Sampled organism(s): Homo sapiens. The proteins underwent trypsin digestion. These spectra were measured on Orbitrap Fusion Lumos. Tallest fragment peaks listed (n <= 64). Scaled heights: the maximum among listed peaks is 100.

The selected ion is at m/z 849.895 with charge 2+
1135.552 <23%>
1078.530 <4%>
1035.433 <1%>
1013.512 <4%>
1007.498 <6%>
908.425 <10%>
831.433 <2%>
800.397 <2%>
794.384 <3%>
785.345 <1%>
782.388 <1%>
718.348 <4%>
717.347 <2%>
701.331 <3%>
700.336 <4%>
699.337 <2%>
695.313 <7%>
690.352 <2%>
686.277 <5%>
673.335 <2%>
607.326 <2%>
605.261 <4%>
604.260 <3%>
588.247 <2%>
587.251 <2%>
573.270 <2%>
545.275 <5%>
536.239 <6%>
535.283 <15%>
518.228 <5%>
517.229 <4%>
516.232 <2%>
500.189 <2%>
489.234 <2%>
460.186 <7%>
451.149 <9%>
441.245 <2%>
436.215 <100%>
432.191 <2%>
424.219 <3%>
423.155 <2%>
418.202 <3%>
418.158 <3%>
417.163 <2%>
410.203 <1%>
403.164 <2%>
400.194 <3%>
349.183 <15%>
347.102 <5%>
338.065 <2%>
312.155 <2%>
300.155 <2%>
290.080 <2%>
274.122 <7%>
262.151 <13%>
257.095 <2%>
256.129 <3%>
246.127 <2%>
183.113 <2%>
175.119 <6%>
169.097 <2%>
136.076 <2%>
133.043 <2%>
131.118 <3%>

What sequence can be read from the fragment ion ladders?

With a charge of 2+, the precursor at m/z 849.895 amounts to 1697.775 Da as a neutral molecule.

y ions: C-terminus first, starting mass water plus a proton (19.018):
y1 175.119: +156.101 = R
y2 262.151: +87.032 = S
y3 349.183: +87.032 = S
y4 436.215: +87.032 = S
y5 535.283: +99.068 = V
y6 686.277: +150.994 = C(+47.98)
y7 785.345: +99.068 = V
Subtract the last y ion from the whole peptide (MH+): 913.44 = a gap that this step does not resolve

From the N-terminus, the b series, with one proton (1.007) as its origin:
b2 274.122: +273.115 = tentatively C(+57.02) + L/I, or S + W, order unknown
b3 403.164: +129.042 = E
b4 460.186: +57.022 = G
b5 573.270: +113.084 = L/I
b? 701.331: +128.061 = tentatively Q, or A + G, order unknown
b? 800.397: +99.066 = V
b? 1013.512: +213.115 = tentatively G + R, or N + V, order unknown

Joining the ladders at b 800.397 and y 785.345: 114.05 = N

Result: [gap 273.115]EGL[gap 128.061]VNVC(triox)VSSSR, incomplete where a mass is shown. Read L as L or I.

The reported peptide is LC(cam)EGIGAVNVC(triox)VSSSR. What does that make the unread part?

Gap 273.115 -> LC(cam) (273.115)
Gap 128.061 -> GA (128.059)
Calculated mass 1697.771 Da; observed 1697.775 Da.

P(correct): 90%
Fragment assignments:
mz,ion
133.043,immonium C(cam)
175.119,y1
246.127,a2
262.151,y2
274.122,b2
290.080,int C(cam)E
300.155,int EGI
347.102,int C(cam)EG
349.183,y3
403.164,b3
418.202,y4-18
432.191,a4
436.215,y4
460.186,b4
535.283,y5
545.275,a5
573.270,b5
673.335,a7
686.277,y6
701.331,b7
782.388,b8-18
785.345,y7
800.397,b8
1013.512,b10